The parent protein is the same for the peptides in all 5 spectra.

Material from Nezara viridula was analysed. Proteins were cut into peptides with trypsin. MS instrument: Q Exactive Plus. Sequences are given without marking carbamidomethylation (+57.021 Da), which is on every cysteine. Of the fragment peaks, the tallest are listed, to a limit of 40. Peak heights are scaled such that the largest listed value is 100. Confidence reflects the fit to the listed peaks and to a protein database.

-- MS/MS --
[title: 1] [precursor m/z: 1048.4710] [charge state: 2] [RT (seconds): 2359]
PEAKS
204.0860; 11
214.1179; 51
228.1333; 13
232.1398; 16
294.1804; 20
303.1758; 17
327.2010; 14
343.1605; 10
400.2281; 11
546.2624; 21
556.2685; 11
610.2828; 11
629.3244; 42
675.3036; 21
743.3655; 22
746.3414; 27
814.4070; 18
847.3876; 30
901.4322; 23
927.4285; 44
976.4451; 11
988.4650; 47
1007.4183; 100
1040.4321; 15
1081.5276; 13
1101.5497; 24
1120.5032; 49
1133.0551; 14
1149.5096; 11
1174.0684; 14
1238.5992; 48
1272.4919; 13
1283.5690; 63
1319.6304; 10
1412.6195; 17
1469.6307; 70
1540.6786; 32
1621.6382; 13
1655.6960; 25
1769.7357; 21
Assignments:
- 232.1398: y2 +GR
- 303.1758: y3 +A
- 546.2624: y5 +NE
- 675.3036: y6 +E
- 746.3414: y7 +A
- 847.3876: y8 +T
- 1007.4183: y9 +C
- 1120.5032: y10 +I
- 1283.5690: y11 +Y
- 1412.6195: y12 +E
- 1469.6307: y13 +G
- 1540.6786: y14 +A
- 1655.6960: y15 +D
- 1769.7357: y16 +N
- 214.1179: b2 +VN
- 327.2010: b3 +L
- 556.2685: b5 +ND
- 610.2828: b6-NH3
- 228.1333: int. NL
- 343.1605: int. LND
Interpretation: VNLNDAGEYICTAENEAGR
Confidence: 99%

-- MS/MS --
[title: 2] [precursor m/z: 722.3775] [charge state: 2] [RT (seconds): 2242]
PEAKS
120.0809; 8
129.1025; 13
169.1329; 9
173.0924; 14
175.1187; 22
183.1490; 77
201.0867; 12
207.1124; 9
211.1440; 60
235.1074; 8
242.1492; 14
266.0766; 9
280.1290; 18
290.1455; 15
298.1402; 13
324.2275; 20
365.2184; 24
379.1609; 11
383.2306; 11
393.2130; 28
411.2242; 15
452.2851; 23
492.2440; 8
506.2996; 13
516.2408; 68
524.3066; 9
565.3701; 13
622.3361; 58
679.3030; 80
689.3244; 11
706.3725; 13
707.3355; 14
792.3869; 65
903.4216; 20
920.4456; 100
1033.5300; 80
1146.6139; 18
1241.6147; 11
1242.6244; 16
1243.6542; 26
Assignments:
- 175.1187: y1 +R
- 290.1455: y2 +D
- 516.2408: y4 +PE
- 679.3030: y5 +Y
- 792.3869: y6 +L
- 920.4456: y7 +Q
- 1033.5300: y8 +I
- 1146.6139: y9 +I
- 622.3361: y10++ +P
- 201.0867: b2 +EA
- 298.1402: b3 +P
- 411.2242: b4 +I
- 524.3066: b5 +I
- 903.4216: y7-NH3
- 280.1290: b3-H2O
- 393.2130: b4-H2O
- 506.2996: b5-H2O
- 173.0924: a2
- 383.2306: a4
- 183.1490: int. PI-CO
- 211.1440: int. PI
- 242.1492: int. IQ
- 324.2275: int. PII
- 452.2851: int. PIIQ
- 565.3701: int. PIIQL
Interpretation: EAPIIQLYPEDR
Confidence: 99%

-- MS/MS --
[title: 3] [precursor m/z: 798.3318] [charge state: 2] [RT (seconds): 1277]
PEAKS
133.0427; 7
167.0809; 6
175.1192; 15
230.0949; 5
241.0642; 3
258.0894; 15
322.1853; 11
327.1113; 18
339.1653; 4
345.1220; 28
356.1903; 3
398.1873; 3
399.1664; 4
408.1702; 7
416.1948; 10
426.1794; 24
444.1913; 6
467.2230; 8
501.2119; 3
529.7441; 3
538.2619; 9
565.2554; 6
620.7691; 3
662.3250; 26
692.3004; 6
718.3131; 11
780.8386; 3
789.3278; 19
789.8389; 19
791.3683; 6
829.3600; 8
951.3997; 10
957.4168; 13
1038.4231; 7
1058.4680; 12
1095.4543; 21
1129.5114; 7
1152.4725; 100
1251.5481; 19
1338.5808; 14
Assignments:
- 175.1192: y1 +R
- 322.1853: y2 +F
- 662.3250: y5 +PNE
- 791.3683: y6 +E
- 951.3997: y7 +C
- 1038.4231: y8 +S
- 1095.4543: y9 +G
- 1152.4725: y10 +G
- 1251.5481: y11 +V
- 1338.5808: y12 +S
- 718.3131: y13++ +P
- 258.0894: b2 +CP
- 345.1220: b3 +S
- 444.1913: b4 +V
- 501.2119: b5 +G
- 327.1113: b3-H2O
- 426.1794: b4-H2O
- 133.0427: a1
- 230.0949: a2
- 416.1948: a4
- 789.3278: precursor-H2O++
Interpretation: CPSVGGSCEPNEFR
Confidence: 99%

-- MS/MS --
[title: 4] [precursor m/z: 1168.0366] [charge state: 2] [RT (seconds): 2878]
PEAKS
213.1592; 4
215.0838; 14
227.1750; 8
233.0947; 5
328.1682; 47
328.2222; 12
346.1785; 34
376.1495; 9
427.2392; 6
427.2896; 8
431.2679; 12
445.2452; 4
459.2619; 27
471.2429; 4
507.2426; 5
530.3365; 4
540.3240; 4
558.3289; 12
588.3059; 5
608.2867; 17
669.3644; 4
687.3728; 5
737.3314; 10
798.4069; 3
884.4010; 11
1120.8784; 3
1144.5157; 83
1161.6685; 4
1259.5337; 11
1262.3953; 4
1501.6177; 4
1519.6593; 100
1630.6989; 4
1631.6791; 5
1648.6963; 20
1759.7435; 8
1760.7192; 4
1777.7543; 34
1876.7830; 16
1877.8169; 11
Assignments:
- 507.2426: y5
- 608.2867: y6 +T
- 737.3314: y7 +E
- 884.4010: y8 +F
- 1144.5157: y10 +PY
- 1259.5337: y11 +D
- 1519.6593: y13 +PY
- 1648.6963: y14 +E
- 1777.7543: y15 +E
- 1876.7830: y16 +V
- 233.0947: b2 +MT
- 346.1785: b3 +L
- 459.2619: b4 +L
- 558.3289: b5 +V
- 687.3728: b6 +E
- 1630.6989: y14-H2O
- 1631.6791: y14-NH3
- 1759.7435: y15-H2O
- 1760.7192: y15-NH3
- 215.0838: b2-H2O
- 328.1682: b3-H2O
- 540.3240: b5-H2O
- 669.3644: b6-H2O
- 798.4069: b7-H2O
- 431.2679: a4
- 530.3365: a5
- 213.1592: int. LV
- 227.1750: int. LL
- 328.2222: int. TLL
- 376.1495: int. PYD
- 427.2896: int. TLLV
- 471.2429: int. LVEE
Interpretation: MTLLVEEPYDPYFETSGSEK
Confidence: 99%

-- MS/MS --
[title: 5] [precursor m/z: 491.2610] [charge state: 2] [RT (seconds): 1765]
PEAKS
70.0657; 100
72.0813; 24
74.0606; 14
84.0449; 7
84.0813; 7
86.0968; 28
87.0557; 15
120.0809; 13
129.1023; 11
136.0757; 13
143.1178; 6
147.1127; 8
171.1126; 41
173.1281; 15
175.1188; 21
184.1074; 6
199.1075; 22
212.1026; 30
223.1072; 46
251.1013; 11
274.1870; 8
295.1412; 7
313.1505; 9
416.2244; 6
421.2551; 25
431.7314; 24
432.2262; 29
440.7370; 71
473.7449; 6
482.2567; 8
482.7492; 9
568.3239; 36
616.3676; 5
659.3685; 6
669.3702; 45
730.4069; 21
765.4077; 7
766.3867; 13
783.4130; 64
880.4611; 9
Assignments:
- 175.1188: y1 +R
- 274.1870: y2 +V
- 421.2551: y3 +F
- 568.3239: y4 +F
- 669.3702: y5 +T
- 783.4130: y6 +N
- 880.4611: y7 +P
- 440.7370: y7++
- 199.1075: b2 +TP
- 313.1505: b3 +N
- 765.4077: y6-H2O
- 766.3867: y6-NH3
- 431.7314: y7-H2O++
- 432.2262: y7-NH3++
- 295.1412: b3-H2O
- 74.0606: a1
- 171.1126: a2
- 482.2567: precursor-H2O++
- 482.7492: precursor-NH3++
- 184.1074: int. PN-CO
- 212.1026: int. PN
- 70.0657: Imm-P
- 72.0813: Imm-V
- 87.0557: Imm-N
- 120.0809: Imm-F
Interpretation: TPNTFFVR
Confidence: 99%

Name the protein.
Basement membrane-specific heparan sulfate proteoglycan core protein (NEZAVI_LOCUS5247, A0A9P0EID5).